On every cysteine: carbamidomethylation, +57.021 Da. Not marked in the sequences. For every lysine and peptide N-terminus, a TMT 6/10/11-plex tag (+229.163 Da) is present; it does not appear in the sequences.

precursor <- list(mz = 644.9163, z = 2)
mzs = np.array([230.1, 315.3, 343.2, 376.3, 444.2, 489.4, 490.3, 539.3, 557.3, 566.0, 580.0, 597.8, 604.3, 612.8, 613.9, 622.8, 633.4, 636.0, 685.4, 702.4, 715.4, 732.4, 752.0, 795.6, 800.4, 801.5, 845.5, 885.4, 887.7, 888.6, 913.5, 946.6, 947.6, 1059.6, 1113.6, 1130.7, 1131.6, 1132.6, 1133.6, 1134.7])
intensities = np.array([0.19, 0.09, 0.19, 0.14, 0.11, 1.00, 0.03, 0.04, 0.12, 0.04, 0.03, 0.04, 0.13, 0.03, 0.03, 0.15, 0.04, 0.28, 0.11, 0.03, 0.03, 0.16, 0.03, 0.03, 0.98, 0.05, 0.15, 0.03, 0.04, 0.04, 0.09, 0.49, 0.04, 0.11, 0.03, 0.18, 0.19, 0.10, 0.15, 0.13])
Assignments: 315.3 a(1), 343.2 b(1), 376.3 y(1), 444.2 b(2), 489.4 y(2), 490.3 y(2) isotope, 539.3 b(3)-18, 557.3 b(3), 604.3 y(3), 636.0 p-18^2, 685.4 b(4), 715.4 y(4)-17, 732.4 y(4), 800.4 b(5), 801.5 b(5) isotope, 845.5 y(5), 913.5 b(6), 946.6 y(6), 947.6 y(6) isotope
Hits:
- ITLQDLK (firm)
Modifications: only the fixed ones; Theoretical neutral mass: 1287.8168 Da; Precursor error: +1.0 ppm; From protein: Serine/threonine-protein phosphatase 2A regulatory subunit B'' subunit beta (PPP2R3B, Q9Y5P8); Residues: 453-459; Protein's organism: Homo sapiens; Observed mass: 1287.818 Da; Order not fixed by the main ion series: none

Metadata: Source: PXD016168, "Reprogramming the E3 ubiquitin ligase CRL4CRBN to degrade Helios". The sample is from Homo sapiens. Experimental condition: run type: fraction series; strain: Jurkat; material: cells; health: T-cell acute lymphoblastic leukemia cell line; time: 4 hours; tmt channels: vehicle (DMSO) x3, ALV1 1 µM, ALV2 1 µM; fraction: 6. Proteolytic enzyme: trypsin. Fragmentation by CID; spectra measured on Orbitrap Fusion Lumos. Low-resolution MS/MS; allow 0.5 m/z on fragment masses.